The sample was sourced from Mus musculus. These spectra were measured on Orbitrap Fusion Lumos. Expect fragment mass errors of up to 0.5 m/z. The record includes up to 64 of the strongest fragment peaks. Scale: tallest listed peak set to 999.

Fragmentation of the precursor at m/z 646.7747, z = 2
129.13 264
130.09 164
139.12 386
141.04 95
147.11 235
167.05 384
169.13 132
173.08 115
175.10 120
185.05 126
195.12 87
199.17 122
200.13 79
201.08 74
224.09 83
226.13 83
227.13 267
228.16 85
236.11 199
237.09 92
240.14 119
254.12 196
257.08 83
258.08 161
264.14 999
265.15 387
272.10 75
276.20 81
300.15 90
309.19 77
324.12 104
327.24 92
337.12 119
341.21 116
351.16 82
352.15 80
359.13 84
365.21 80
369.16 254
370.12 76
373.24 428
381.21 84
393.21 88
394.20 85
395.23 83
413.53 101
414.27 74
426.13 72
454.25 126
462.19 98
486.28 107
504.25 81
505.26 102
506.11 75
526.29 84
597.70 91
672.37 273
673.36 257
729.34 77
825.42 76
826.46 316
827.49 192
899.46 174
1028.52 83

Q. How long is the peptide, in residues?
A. The peptide is 12 residues long.

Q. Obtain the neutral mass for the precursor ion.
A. With 1.00728 as the proton mass, (m/z − 1.00728) × 2 = 1291.535 Da.

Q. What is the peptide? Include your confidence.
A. S(+79.97)PSDPGGELPEK, 0.90 or SPS(+79.97)DPGGELPEK, 0.10
Localization is not certain.

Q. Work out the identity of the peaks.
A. 147.11: y1, 276.20: y2, 373.24: y3, 486.28: y4, 672.37: y6, 729.34: y7, 365.21: y7++, 826.46: y8, 1028.52: y10, 352.15: b3, 129.13: y1-H2O, 167.05: b2-H3PO4, 254.12: b3-H3PO4, 369.16: b4-H3PO4, 324.12: a3, 370.12: b4-H3PO4 M+1, 827.49: y8 M+1

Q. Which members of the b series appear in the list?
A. b3.